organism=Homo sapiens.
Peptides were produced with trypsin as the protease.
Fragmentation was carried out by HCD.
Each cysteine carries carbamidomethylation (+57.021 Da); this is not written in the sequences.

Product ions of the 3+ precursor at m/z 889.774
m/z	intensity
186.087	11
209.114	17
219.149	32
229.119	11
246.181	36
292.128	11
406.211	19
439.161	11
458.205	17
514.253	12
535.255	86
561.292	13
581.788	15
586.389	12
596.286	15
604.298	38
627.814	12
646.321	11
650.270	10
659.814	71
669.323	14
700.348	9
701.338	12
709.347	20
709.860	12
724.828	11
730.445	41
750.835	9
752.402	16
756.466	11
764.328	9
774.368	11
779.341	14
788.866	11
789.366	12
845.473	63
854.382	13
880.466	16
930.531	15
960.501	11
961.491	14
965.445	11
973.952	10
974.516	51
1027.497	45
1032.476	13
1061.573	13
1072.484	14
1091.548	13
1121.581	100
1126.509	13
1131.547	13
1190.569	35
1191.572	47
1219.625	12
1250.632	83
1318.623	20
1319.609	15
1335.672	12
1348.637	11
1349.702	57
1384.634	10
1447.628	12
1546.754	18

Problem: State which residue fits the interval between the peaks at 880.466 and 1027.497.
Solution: Measured gap 147.031 versus residue mass 147.035: a match to methionine (M) with oxidation.

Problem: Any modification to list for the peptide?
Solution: Yes, list oxidation on M9.

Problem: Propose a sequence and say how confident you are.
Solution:
1) FVASHPIQM(+15.99)YQVEFEDGSQLVVK (high)

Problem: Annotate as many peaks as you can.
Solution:
y10	1121.581
y11	1250.632
b11^2	659.814
y8	845.473
y12	1349.702
y9	974.516
b10 iso1	1191.572
b9	1027.497
y7	730.445
y2	246.181
b10	1190.569
a2	219.149
b11	1318.623
b12^2	709.347
b13	1546.754
b8	880.466
b7	752.402
y10^2	561.292
b18-H2O^2	1032.476
b9^2	514.253
y5	586.389
VE internal	229.119
QM(+15.99)Y internal	439.161
YQ internal	292.128
b12-H2O^2	700.348

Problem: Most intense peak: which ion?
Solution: The peak at m/z 1121.581 is y10: the last 10 residues (FEDGSQLVVK), charge 1+.